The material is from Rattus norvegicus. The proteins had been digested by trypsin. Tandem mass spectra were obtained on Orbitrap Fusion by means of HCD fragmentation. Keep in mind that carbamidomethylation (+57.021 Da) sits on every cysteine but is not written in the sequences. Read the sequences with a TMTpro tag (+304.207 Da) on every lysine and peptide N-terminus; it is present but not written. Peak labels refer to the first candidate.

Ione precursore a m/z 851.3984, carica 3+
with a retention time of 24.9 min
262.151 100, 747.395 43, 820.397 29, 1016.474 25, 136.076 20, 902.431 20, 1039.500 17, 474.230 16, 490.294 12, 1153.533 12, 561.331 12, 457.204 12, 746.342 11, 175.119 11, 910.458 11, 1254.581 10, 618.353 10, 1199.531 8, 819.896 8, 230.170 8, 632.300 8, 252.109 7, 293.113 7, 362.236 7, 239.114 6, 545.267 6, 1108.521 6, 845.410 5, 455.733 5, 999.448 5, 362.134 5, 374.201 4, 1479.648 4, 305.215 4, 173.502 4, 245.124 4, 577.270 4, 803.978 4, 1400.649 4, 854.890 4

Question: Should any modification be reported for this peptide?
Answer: Negative.

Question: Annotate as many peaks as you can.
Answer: y1+ +R at 175.119, y2+ +S at 262.151, y4+ +PD at 474.230, y5+ +A at 545.267, y6+ +S at 632.300, y7+ +N at 746.342, y8+ +V at 845.410, y9+ +G at 902.431, y10+ +N at 1016.474, y11+ +H at 1153.533, y11++ at 577.270, y12+ +T at 1254.581, b1+ +G at 362.236, b2+ +Q at 490.294, b3+ +A at 561.331, b4+ +G at 618.353, b5+ +E at 747.395, b6+ +Y at 910.458, b7+ +E at 1039.500, b8+ +C at 1199.531, y2-NH3+ at 245.124, y4-NH3+ at 457.204, y10-NH3+ at 999.448, internal TH at 239.114, internal HN at 252.109, internal EY at 293.113, immonium Y at 136.076, whole tag at 305.215

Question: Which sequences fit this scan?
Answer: {"GQAGEYECVTHNGVNSAPDSR": "high"}